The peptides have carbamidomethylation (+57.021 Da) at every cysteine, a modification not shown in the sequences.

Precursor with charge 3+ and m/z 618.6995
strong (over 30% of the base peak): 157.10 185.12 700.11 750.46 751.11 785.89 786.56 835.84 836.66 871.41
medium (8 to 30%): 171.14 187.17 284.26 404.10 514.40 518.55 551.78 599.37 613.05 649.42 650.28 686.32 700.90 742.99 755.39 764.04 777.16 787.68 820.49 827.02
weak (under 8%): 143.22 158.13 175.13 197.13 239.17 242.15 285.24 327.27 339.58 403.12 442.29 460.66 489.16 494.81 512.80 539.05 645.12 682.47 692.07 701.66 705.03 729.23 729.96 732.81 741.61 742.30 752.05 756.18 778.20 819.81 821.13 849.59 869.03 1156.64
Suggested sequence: LAVATTTSRPNIDLLLR
Conf.: 99%
Also possible: -
Elemental formula: C81H144N24O25 | Calculated mass: 1853.0734 Da | Error: +1.7 ppm | Explained intensity: 47% | Backbone bonds with an ion: 8 of 16 | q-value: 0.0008 | Observed mass: 1853.077 Da
Peak labels: y1 (175.13), y4 (514.40), y11++ (649.42), y12++ (700.11), y13++ (750.46), y14++ (785.89), y15++ (835.84), y16++ (871.41), b2 (185.12), b3 (284.26), y14-H2O++ (777.16), y14-H2O+++ (518.55), a4 (327.27), a2 or y1-H2O (157.10), prec-H2O+++ (613.05)

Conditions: The sample comes from Methylorubrum extorquens PA1. Conditions of this sample: strain: PA1; material: bacterial cells. The digesting enzyme was trypsin. The fragmentation method was HCD, and the measurements were made on Orbitrap Fusion. Fragment masses are of low resolution, good to about 0.5 m/z.